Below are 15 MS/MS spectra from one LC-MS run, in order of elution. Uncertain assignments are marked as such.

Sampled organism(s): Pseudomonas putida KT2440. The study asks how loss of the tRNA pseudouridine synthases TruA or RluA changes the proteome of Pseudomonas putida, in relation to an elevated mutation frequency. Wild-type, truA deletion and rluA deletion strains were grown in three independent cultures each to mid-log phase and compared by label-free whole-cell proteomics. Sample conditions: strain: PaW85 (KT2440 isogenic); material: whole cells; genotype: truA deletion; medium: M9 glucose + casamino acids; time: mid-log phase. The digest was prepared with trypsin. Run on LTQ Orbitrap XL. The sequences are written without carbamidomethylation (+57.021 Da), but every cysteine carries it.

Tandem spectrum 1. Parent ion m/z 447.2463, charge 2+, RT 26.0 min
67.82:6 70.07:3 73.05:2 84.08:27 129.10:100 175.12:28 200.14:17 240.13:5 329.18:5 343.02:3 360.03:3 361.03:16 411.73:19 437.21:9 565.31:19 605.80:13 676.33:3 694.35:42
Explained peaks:
ion	m/z
y(5)	694.35
y(1)	175.12
K-17 immonium	84.08
y(6)^2	411.73
y(4)	565.31
b(2)	200.14
y(3)	437.21
b(3)	329.18
Peptide: AKEKFDR
Confidence: 90%
Could also be: none in contention
Formula: C39H64N12O12
Residues whose order the peaks leave open: F5-D6

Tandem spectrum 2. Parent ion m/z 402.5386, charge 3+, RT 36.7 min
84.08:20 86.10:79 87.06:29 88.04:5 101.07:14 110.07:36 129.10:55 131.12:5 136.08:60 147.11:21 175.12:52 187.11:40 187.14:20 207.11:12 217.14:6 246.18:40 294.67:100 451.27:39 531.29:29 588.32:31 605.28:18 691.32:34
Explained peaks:
ion	m/z
L/I immonium	86.10
a(2)	129.10
y(1)	175.12
b(5)	531.29
N immonium	87.06
Q immonium	101.07
Peptide: GVNFLSGQNNR
Confidence: 40%
Could also be: none in contention

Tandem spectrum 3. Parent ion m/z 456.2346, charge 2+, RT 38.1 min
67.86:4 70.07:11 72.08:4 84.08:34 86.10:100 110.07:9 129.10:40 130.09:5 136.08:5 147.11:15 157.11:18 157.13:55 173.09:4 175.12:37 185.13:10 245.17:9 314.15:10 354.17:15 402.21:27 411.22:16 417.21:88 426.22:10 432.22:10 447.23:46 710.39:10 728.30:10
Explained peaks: none
Peptide: unidentified

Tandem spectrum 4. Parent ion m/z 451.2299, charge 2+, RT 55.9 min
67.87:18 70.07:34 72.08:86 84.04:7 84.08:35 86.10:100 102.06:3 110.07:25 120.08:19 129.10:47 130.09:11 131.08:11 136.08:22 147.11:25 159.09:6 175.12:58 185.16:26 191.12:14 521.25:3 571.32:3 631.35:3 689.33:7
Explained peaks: none
Peptide: unassigned

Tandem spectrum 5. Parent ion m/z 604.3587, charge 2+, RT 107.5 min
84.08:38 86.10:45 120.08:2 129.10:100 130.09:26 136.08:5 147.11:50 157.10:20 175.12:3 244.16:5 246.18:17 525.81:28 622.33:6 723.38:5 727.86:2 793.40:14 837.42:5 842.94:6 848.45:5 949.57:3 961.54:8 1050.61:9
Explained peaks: none
Peptide: unassigned

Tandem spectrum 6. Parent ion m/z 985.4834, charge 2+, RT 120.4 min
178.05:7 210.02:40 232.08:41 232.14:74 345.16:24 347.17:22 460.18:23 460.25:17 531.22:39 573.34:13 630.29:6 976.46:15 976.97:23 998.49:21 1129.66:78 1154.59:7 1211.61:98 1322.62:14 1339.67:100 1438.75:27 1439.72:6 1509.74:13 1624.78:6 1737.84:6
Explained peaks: none
Peptide: unassigned

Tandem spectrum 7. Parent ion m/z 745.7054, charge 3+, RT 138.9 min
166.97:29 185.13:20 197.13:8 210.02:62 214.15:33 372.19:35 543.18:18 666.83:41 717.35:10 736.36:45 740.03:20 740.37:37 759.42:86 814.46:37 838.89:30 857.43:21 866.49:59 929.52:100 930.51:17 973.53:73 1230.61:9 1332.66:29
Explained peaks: none
Peptide: unassigned

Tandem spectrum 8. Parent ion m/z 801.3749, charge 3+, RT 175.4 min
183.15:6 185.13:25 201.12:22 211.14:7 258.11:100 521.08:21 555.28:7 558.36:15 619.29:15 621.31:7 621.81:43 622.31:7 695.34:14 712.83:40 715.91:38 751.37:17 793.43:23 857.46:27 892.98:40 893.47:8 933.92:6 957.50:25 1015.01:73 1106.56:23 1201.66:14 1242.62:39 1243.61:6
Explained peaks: none
Peptide: no peptide assigned

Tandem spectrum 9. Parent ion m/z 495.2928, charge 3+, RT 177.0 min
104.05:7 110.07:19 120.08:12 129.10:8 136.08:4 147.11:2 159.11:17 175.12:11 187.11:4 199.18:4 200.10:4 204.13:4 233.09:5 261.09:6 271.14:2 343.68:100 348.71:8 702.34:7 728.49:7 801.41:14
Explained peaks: none
Peptide: unassigned

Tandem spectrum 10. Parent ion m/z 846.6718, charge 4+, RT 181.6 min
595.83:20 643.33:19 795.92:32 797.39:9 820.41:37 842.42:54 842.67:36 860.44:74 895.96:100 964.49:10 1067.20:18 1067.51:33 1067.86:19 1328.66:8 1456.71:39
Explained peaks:
ion	m/z
y(17)^2	895.96
y(16)^2	860.44
precursor-17^4	842.42
b(12)	1456.71
precursor-17^4 isotope	842.67
y(15)^2	795.92
y(11)^2	595.83
y(18)^3	643.33
y(28)^3	1067.20
y(18)^2	964.49
b(13)^2	797.39
b(11)	1328.66
Peptide: AILEQMRIDEEQHAESALEAGGYRFPAPVR
Confidence: 60%
Could also be: none in contention

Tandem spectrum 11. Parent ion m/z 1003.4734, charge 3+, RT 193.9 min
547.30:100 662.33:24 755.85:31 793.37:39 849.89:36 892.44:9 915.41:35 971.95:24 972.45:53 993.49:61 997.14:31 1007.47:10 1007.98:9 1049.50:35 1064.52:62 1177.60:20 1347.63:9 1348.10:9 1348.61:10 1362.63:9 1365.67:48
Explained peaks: none
Peptide: not identified

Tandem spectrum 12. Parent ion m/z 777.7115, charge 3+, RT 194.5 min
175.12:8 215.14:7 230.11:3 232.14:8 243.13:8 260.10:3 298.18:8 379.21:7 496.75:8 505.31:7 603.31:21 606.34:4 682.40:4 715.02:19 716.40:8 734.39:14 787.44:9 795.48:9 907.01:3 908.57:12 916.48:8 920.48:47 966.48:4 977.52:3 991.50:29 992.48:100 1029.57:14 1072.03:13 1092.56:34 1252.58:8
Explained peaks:
ion	m/z
y(9)	1029.57
y(7)	787.44
y(8)	916.48
y(1)	175.12
y(6)	716.40
b(2)	260.10
Peptide: MQLEDTGQGNEVLEALAQTQR
Confidence: 90%
Could also be: none in contention
Formula: C95H159N29O37S
Protein match: Chemotaxis protein CheA (PP_1492, Q88MS6)
Residues: 235-255
Residues whose order the peaks leave open: M1-Q2, L3-V12, L16-Q20
Likely interfering peptide: MTTQTAWQNLFGR/2 at m/z 777.38, with y(2) 232.14, y(3) 379.21, y(5) 606.34, y(6) 734.39, y(7) 920.48, y(9) 1092.56

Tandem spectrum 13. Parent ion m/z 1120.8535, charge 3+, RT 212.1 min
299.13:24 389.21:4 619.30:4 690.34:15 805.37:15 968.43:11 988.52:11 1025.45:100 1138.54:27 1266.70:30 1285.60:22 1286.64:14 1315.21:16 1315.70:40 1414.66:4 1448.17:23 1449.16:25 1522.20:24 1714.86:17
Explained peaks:
ion	m/z
y(10)	1025.45
y(11)	1138.54
y(27)^2	1449.16
b(4)-18	299.13
y(12)	1285.60
y(8)	805.37
y(7)	690.34
y(9)	968.43
y(6)	619.30
y(4)	389.21
y(13)	1414.66
Peptide: SASAFGM(+15.99)DYNSVVKVDSATEFLGYDATEGQGK
Confidence: 90%
Could also be: none in contention
Formula: C145H218N36O54S
Protein match: Alanine--tRNA ligase (alaS, A0A1Y3L3E4)
Residues: 436-467
Residues whose order the peaks leave open: S1-F5, G6-T19, T27-E28, G29-K32

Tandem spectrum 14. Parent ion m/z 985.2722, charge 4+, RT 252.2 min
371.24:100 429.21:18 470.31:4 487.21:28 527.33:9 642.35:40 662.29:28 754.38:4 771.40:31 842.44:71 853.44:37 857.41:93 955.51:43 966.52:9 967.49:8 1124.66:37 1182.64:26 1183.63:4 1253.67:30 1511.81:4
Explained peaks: none
Peptide: no confident match

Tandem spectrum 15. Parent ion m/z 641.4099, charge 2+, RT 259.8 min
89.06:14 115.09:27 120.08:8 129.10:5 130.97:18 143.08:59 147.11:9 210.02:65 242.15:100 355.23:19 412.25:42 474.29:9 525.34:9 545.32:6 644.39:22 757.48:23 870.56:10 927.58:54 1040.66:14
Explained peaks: none
Peptide: no confident match